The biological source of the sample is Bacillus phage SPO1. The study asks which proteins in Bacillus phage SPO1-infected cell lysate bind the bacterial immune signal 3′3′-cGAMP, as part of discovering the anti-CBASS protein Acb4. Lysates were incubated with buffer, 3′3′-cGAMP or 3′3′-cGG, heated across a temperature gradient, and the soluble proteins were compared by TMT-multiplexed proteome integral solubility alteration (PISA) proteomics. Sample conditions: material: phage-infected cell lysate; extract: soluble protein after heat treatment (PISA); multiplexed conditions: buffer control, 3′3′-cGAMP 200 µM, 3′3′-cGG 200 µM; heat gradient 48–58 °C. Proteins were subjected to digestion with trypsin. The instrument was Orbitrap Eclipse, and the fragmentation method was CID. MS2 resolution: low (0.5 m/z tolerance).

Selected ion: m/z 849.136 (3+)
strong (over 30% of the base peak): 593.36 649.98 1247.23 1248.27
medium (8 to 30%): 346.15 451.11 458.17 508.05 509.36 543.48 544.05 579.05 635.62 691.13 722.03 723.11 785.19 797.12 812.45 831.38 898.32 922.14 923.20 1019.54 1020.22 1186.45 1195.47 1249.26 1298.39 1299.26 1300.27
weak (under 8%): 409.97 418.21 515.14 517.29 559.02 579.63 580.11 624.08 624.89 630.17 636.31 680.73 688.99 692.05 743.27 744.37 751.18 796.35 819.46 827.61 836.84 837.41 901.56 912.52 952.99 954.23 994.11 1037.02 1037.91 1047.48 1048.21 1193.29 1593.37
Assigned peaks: y4 458.17; y6 +YT 722.03; y7++ +I 418.21; y8 +S 922.14; y11 +PID 1247.23; y11++ 624.08; y12++ +I 680.73; b3 +[+304.2071]-RDD 691.13; b3++ 346.15; b4++ +Q 409.97; b6++ +PI 515.14; b7++ +G 543.48; b8++ +V 593.36; b9 +I 1298.39; b9++ 649.98; b12++ +PID 812.45; b14++ +SI 912.52; b19++ 1186.45; y9-NH3 1020.22; b5-H2O 898.32; b3 isotope 692.05; y8 isotope 923.20
Potential peptides:
- [+304.2071]-RDDQPIGVIPIDSIYTPVSR (0.99)
PTMs: a TMTpro tag on the N-terminus; Chemical formula: C107[13C]7H186N28[15N]2O35; Cleavages seen: 11 of 19; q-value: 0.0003; Order not shown by the fragments: R1-D3, P5-I6, P10-D12, Y15-T16, P17-S19